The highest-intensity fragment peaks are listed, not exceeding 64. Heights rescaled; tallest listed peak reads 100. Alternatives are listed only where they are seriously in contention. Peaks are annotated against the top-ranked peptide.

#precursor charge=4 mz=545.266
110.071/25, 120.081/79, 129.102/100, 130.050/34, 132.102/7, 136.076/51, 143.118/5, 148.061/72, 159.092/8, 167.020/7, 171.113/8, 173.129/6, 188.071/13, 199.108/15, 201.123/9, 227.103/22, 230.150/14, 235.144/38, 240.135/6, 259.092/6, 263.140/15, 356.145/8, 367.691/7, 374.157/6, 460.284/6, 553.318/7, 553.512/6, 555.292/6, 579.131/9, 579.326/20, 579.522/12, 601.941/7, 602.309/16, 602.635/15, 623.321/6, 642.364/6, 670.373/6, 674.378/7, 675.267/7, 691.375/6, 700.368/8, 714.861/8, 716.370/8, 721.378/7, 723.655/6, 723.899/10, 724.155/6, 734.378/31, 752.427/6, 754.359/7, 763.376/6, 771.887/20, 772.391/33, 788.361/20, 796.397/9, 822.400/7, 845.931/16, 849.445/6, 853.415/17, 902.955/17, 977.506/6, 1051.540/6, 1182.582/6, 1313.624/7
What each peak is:
mz,ion
120.081,immonium F
148.061,y1
136.076,immonium Y
235.144,a2
130.050,y1-H2O
772.391,b13 2+
227.103,PE internal
902.955,b15 2+
602.309,b15 3+
845.931,b14 2+
199.108,PE-CO internal
263.140,b2
230.150,TK internal
356.145,y3-H2O
754.359,b6
623.321,b5
374.157,y3
259.092,y2-H2O
Peptide call: VYTKMMTKKPGMFFNPEE
Probability correct: 0.90
Modifications: none; Calculated mass: 2177.0359 Da; Share of listed intensity explained: 47%; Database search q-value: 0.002; Protein match: Glucose-6-phosphate 1-dehydrogenase (G6PD, P11413); Protein's organism: Homo sapiens; Measured neutral mass: 2177.035 Da

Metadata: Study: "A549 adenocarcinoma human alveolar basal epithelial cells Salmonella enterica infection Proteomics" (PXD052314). Species in the dataset: Escherichia coli and Homo sapiens. Sample details: strain: A549; material: cells. Digestion: none; peptides measured without protease treatment. Spectra were recorded on Orbitrap Exploris 480 using HCD fragmentation.